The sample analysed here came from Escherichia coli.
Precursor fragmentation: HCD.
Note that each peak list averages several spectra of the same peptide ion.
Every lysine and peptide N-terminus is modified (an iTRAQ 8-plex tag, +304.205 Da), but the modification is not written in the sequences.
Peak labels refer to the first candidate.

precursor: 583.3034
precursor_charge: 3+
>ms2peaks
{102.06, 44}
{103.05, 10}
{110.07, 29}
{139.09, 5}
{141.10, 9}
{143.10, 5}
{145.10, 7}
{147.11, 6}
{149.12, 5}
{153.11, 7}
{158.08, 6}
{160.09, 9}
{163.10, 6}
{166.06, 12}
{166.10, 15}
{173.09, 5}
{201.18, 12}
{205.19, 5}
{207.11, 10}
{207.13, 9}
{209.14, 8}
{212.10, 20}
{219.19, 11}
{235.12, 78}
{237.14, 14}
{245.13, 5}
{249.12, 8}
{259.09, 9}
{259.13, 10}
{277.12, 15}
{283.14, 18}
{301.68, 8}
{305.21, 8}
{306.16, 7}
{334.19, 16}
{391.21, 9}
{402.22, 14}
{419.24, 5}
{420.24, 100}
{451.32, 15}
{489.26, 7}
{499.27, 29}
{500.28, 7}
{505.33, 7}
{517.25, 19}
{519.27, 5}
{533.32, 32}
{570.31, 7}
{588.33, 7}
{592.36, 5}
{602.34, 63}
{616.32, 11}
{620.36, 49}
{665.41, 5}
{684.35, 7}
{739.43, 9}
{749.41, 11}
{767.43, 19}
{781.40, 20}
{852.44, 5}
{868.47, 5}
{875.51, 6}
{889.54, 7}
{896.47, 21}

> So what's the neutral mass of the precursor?
The expression (m/z − 1.00728) × 3 evaluates to 1746.888 Da.

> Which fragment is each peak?
| m/z | ion |
|---|---|
| 102.06 | Imm-E |
| 110.07 | Imm-H |
| 207.13 | int(PH-CO) |
| 209.14 | int(HV-CO) |
| 212.10 | int(PN) |
| 235.12 | int(PH) |
| 237.14 | int(HV) |
| 249.12 | int(FE-CO) |
| 277.12 | int(FE) |
| 283.14 | int(APN) |
| 305.21 | whole tag |
| 306.16 | int(APH) |
| 334.19 | int(PHV) |
| 391.21 | y7^2 |
| 402.22 | y3 |
| 420.24 | b1 |
| 499.27 | y4 |
| 500.28 | y4+i |
| 505.33 | a2 |
| 517.25 | int(PNAPH) |
| 533.32 | b2 |
| 570.31 | y5 |
| 592.36 | a3 |
| 602.34 | b3-H2O |
| 616.32 | int(PNAPHV) |
| 620.36 | b3 |
| 684.35 | y6 |
| 739.43 | a4 |
| 749.41 | b4-H2O |
| 767.43 | b4 |
| 781.40 | y7 |
| 852.44 | y8 |
| 868.47 | a5 |
| 896.47 | b5 |

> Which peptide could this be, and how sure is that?
1. DISFEAPNAPHVF: near certain

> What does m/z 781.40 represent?
m/z 781.40 is y7: the last 7 residues (PNAPHVF), charge 1+.

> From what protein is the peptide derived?
Protein-export protein SecB (secB, P0AG86), residues 20 to 32.

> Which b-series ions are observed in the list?
b1, b2, b3, b4 and b5.